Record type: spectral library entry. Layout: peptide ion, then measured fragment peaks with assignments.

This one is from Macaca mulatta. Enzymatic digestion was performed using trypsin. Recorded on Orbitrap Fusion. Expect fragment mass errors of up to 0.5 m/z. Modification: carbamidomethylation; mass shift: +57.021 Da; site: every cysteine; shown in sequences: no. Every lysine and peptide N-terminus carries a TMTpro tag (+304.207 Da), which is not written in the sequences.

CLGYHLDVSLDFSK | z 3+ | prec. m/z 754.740
450.32	7	?
451.36	46	y1
452.37	12	y1 M+1
468.29	23	b5++
468.86	11	?
489.30	9	?
498.30	9	?
503.84	7	?
523.11	20	?
524.82	16	b6++
525.35	8	?
529.99	8	?
533.25	7	?
538.31	87	y2
539.21	29	y2 M+1
539.54	12	?
581.33	7	?
582.21	30	?
582.76	12	?
583.21	11	?
591.38	7	?
599.10	7	?
617.81	17	?
627.42	7	?
631.90	66	b8++
632.33	25	?
632.78	14	?
633.36	12	?
634.50	9	?
635.32	12	b3
666.38	30	b9-H2O++
666.78	32	?
667.79	13	?
668.58	12	?
674.63	13	?
675.38	39	b9++
675.85	26	?
676.88	12	?
678.30	9	?
681.28	8	?
685.45	61	y3
686.46	17	y3 M+1
697.65	13	?
698.23	12	?
701.35	7	?
718.50	18	?
718.91	13	?
719.33	14	?
720.44	8	?
722.87	50	b10-H2O++
723.38	46	?
724.11	33	?
726.14	15	?
728.55	8	?
732.86	12	?
733.17	21	y10++
736.41	11	?
737.23	71	?
737.97	24	?
740.63	8	?
742.99	10	?
743.87	7	?
744.35	13	?
746.19	8	?
778.05	12	?
784.78	8	?
789.50	100	b11++
790.00	56	?
790.40	17	?
798.67	7	?
799.52	17	?
800.49	45	y4
801.48	20	y4 M+1
802.35	7	?
802.97	16	?
820.25	9	?
829.67	9	?
849.02	23	?
849.48	10	?
859.55	13	?
863.02	46	b12++
863.58	40	?
899.47	14	y13++
906.49	35	b13++
907.04	37	?
907.49	7	?
912.66	10	?
913.42	26	y5
913.81	11	?
914.56	9	?
981.43	7	?
993.42	8	?
1000.60	38	y6
1001.59	11	y6 M+1
1008.74	8	?
1016.81	11	?
1044.74	8	?
1053.05	9	?
1054.02	7	?
1214.76	16	y8
P(correct): 99%

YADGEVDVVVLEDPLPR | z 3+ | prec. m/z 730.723
272.25	7	y2
385.27	2	y3
420.71	2	?
451.33	4	?
457.27	3	?
470.23	2	?
482.03	2	?
482.36	60	y4
483.29	17	y4 M+1
519.29	2	y9++
527.78	6	?
528.30	3	?
528.84	2	?
538.37	5	?
576.86	2	?
577.34	36	b8++
577.83	14	?
578.32	5	?
597.40	49	y5
598.36	13	y5 M+1
599.37	2	?
626.33	5	?
626.85	92	?
627.37	44	?
627.87	10	?
628.34	2	?
628.77	2	?
649.39	2	?
653.84	3	?
654.42	2	b3
658.28	2	?
667.40	8	?
675.86	10	y12++
676.39	100	?
676.90	54	?
677.47	13	?
678.27	3	?
681.95	3	?
697.45	2	?
708.43	6	y6-H2O
709.47	2	?
711.32	2	?
712.59	3	?
713.41	5	?
718.60	7	?
719.08	4	?
721.62	2	?
722.07	2	?
726.44	2	y6
747.63	2	?
757.47	3	?
763.53	2	?
767.93	2	?
779.81	17	?
796.49	2	?
797.43	32	b12++
797.96	19	?
798.46	9	?
801.34	2	?
802.12	2	?
821.48	3	y7-H2O
832.52	2	?
839.50	27	y7
840.44	14	?
841.55	3	?
854.97	2	b13++
855.67	2	?
856.14	2	?
870.47	2	?
871.57	2	?
885.05	2	?
886.49	3	?
903.49	9	b14++
903.97	12	?
904.56	5	?
908.89	4	?
938.60	18	y8
939.16	2	?
939.64	11	?
940.47	3	?
959.58	3	?
960.04	6	b15++
960.52	8	?
961.07	5	?
963.12	4	?
963.54	7	?
996.20	4	?
996.63	3	?
1037.67	7	y9
1038.69	4	y9 M+1
1039.30	3	?
1054.57	7	b7
1055.57	3	b7 M+1
1153.69	8	b8
1154.62	5	b8 M+1
1252.70	12	b9
1253.69	6	b9 M+1
1351.83	5	b10
1352.83	3	b10 M+1
1708.98	4	b13
P(correct): 99%

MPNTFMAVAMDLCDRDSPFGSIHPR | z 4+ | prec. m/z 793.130
374.80	10	?
436.30	22	b1
439.27	28	?
439.76	10	?
448.29	49	?
448.79	13	?
455.71	19	?
499.35	10	?
513.76	50	?
514.26	25	?
548.64	17	?
549.35	100	?
549.81	37	?
550.30	17	?
598.83	52	?
599.34	43	?
599.80	10	?
609.42	8	y5
610.33	7	?
633.94	8	?
634.37	48	?
634.79	31	?
635.33	13	?
647.27	8	b3
666.37	24	y6
691.90	13	?
715.91	15	?
725.61	12	?
730.47	17	b4-H2O
731.12	7	?
731.43	8	?
748.43	23	b4
749.42	12	b4 M+1
749.86	10	?
750.36	7	?
754.17	14	?
754.48	7	?
756.54	12	?
757.00	9	?
759.59	19	?
761.63	7	?
772.48	22	y13++
772.93	7	?
812.47	9	?
813.51	9	?
814.50	8	?
815.09	9	?
828.88	17	y14++
829.46	20	?
830.04	9	?
835.30	7	?
836.58	7	?
839.46	8	?
847.13	9	?
857.95	9	?
860.32	7	?
864.45	7	?
868.95	9	?
880.50	7	?
886.45	29	y15++
887.02	36	?
887.54	12	?
895.46	21	b5
896.53	10	b5 M+1
907.15	12	?
910.54	17	y8
911.48	14	?
943.52	9	?
951.97	72	?
952.45	52	?
952.95	33	?
953.71	11	?
967.20	46	?
968.06	9	?
978.87	7	?
987.49	75	y17++
988.01	88	?
988.54	49	?
989.07	9	?
993.45	7	?
1026.63	7	b6
1037.06	40	y18++
1037.55	60	?
1038.06	15	?
1038.56	8	?
1072.58	42	y19++
1073.02	42	?
1073.56	29	?
1087.04	10	b16++
1087.56	15	?
1088.12	7	?
1098.63	11	?
1122.34	14	?
1130.58	15	b17++
1131.01	24	?
1131.55	12	?
1138.10	31	y20++
1138.61	48	?
1139.11	17	?
1139.57	8	?
P(correct): 99%

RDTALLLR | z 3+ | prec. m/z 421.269
175.16	13	y1
231.20	4	?
240.17	11	?
252.72	8	?
271.22	4	y2-NH3
288.20	6	y2
288.68	40	b2++
289.26	6	?
297.74	4	?
316.74	5	?
325.33	3	?
339.24	6	?
357.15	7	?
374.74	4	b4++
376.16	9	?
376.58	11	?
384.40	3	?
387.99	3	?
390.32	8	?
401.42	34	y3 or y7++
402.33	5	?
402.94	8	?
404.36	4	?
405.66	5	?
406.76	73	?
407.51	11	?
409.20	4	?
410.33	5	?
411.67	4	?
412.15	3	?
415.29	33	parent-H2O+++
415.70	25	?
431.30	12	b5++
431.75	5	?
442.34	9	?
444.32	4	?
451.38	18	?
452.36	6	?
473.87	10	?
474.30	4	?
479.33	4	?
487.42	6	?
487.82	73	b6++
488.39	40	?
514.41	39	y4
515.37	11	y4 M+1
516.89	4	?
522.34	7	?
522.93	3	?
530.39	11	?
530.92	6	?
531.38	6	?
531.94	4	?
534.90	6	?
535.40	4	?
542.36	12	?
542.88	10	?
543.36	7	?
543.88	10	?
544.41	88	b7++
544.91	48	?
545.41	12	?
545.89	6	?
547.22	3	?
550.38	11	?
550.91	58	?
551.39	89	?
551.84	77	?
552.34	34	?
552.85	76	?
553.36	100	?
553.87	83	?
554.39	44	?
554.91	11	?
555.47	13	?
556.34	5	?
559.36	5	b2-NH3
563.84	11	?
564.40	13	?
564.89	16	?
565.42	19	?
565.89	9	?
566.42	10	?
566.88	14	?
567.38	16	?
567.86	13	?
568.40	11	?
568.97	3	?
580.85	4	?
585.44	18	y5
586.41	8	y5 M+1
642.36	7	?
660.40	9	b3-NH3
686.50	38	y6
687.52	12	y6 M+1
731.44	12	b4-NH3
732.48	4	b4-NH3 M+1
783.55	5	y7-H2O
801.50	7	y7
974.58	4	b6
P(correct): 99%